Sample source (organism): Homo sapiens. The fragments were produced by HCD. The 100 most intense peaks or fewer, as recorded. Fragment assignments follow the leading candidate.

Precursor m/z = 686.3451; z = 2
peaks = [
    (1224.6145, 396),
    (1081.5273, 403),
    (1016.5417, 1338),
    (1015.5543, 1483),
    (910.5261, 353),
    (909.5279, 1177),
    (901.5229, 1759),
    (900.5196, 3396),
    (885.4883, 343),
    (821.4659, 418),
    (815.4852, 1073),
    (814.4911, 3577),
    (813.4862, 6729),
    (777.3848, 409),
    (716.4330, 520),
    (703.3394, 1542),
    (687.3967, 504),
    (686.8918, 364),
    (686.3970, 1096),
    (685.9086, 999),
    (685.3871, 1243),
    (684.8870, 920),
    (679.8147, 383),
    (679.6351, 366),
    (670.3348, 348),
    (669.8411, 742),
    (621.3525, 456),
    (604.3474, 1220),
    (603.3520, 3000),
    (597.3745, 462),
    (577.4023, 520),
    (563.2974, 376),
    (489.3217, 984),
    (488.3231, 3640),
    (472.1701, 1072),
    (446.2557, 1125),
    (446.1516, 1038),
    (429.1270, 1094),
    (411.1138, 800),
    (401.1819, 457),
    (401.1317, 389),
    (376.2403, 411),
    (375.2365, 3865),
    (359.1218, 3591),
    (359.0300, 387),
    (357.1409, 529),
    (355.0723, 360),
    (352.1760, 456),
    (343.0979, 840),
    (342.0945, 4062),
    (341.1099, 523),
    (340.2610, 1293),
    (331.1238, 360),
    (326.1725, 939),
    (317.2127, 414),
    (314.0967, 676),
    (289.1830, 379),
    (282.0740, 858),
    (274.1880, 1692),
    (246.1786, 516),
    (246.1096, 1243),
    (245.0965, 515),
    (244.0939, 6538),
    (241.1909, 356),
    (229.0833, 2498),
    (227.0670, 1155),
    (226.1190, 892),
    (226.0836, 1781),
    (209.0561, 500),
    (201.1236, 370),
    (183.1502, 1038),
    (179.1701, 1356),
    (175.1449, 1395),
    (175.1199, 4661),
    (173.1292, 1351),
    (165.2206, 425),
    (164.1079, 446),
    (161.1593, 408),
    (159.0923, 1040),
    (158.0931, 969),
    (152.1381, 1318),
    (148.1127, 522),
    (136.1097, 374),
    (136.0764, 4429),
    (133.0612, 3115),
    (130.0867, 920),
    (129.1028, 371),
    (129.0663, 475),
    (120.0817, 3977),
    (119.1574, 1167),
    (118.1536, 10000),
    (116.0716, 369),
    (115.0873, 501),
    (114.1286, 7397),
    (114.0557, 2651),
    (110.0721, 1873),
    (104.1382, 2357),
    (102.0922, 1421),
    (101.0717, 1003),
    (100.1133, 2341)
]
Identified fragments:
  175.1199 y1 +R
  274.1880 y2 +V
  375.2365 y3 +T
  488.3231 y4 +L
  603.3520 y5 +D
  716.4330 y6 +L
  813.4862 y7 +P
  900.5196 y8 +S
  1015.5543 y9 +D
  114.0557 b1 +(+42.01)-A
  229.0833 b2 +D
  357.1409 b3 +Q
  472.1701 b4 +D
  158.0931 y1-NH3
  563.2974 y10-H2O²⁺
  326.1725 internal PLD
  331.1238 internal QDS
  359.1218 internal DQD
  446.1516 internal DQDS
  101.0717 immonium Q
  376.2403 y3+i
  489.3217 y4+i
  814.4911 y7+i
  901.5229 y8+i
Likeliest peptide: (+42.01)-ADQDSPLDLTVR (99%)
Formula: C57H94N16O23
Theoretical neutral mass: 1370.6678 Da
Intensity explained: 35%
Protein match: Ligand-dependent corepressor (LCOR, Q96JN0)
Position in protein: 59-70
Precursor neutral mass: 1370.676 Da